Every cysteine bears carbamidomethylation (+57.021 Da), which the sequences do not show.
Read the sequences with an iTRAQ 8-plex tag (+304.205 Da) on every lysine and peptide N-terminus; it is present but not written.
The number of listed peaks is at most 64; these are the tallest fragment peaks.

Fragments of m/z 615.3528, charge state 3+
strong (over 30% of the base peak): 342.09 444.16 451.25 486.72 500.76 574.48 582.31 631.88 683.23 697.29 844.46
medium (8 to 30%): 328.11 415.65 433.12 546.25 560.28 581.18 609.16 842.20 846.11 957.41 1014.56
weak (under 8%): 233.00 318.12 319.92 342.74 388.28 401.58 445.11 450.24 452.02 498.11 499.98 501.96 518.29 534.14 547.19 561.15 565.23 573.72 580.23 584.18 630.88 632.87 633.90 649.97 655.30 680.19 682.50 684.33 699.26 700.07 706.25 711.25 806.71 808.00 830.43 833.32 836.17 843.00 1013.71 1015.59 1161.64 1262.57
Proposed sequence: QLHFGLFDMK (firm)
Formula: C72[13C]14H134N20[15N]2O20S; Source protein: Saccharolysin (PRD1, P25375); Protein positions: 583-592; Taxon: Saccharomyces cerevisiae
Peak identities: 451.25 = y1 | 582.31 = y2 | 697.29 = y3 | 844.46 = y4 | 957.41 = y5 | 1014.56 = y6 | 1161.64 = y7 | 581.18 = y7^2 | 649.97 = y8^2 | 433.12 = b1 | 546.25 = b2 | 683.23 = b3 | 342.09 = b3^2 | 830.43 = b4 | 415.65 = b4^2 | 444.16 = b5^2 | 500.76 = b6^2 | 574.48 = b7^2 | 1262.57 = b8 | 631.88 = b8^2 | 655.30 = a3 | 547.19 = b2 M+1 | 684.33 = b3 M+1 | 1015.59 = y6 M+1

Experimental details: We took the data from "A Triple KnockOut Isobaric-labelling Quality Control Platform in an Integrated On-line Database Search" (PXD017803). Organism: Saccharomyces cerevisiae. Proteolysis: trypsin. The fragments were produced by CID. MS2 resolution: low (0.5 m/z tolerance).